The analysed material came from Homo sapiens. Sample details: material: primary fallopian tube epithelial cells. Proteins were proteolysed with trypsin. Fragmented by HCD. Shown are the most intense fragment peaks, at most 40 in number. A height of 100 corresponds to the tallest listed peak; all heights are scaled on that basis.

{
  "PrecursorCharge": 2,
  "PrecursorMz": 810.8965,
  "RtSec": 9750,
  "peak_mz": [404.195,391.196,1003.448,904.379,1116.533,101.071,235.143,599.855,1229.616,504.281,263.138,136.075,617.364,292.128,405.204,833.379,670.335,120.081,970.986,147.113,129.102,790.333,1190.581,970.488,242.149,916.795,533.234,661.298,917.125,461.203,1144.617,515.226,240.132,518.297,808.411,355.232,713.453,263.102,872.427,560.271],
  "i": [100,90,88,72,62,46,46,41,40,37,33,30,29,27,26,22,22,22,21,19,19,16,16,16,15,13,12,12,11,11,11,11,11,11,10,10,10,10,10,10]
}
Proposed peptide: VYQLLVNEQEPC[Carbamidomethyl]K picked at isotope +1 (good)
Modifications: carbamidomethylation on C12
Formula: C71H114N18O23S
From protein: Ubiquitin carboxyl-terminal hydrolase 47 (USP47, Q96K76)
Position in protein: 1127-1139
Protein's organism: Homo sapiens
Residues whose order the peaks leave open: V1-Y2, P11-C12
Ions assigned:
404.195,y3+
391.196,b3+
1003.448,y8+
904.379,y7+
1116.533,y9+
101.071,immonium Q
235.143,a2+
1229.616,y10+
504.281,b4+
263.138,b2+
136.075,immonium Y
617.364,b5+
292.128,internal-YQ
670.335,y11-H2O++
147.113,y1+
129.102,y1-H2O+
790.333,y6+
242.149,internal-QL
533.234,y4+
661.298,y5+
515.226,y4-H2O+
518.297,internal-YQLL
355.232,internal-QLL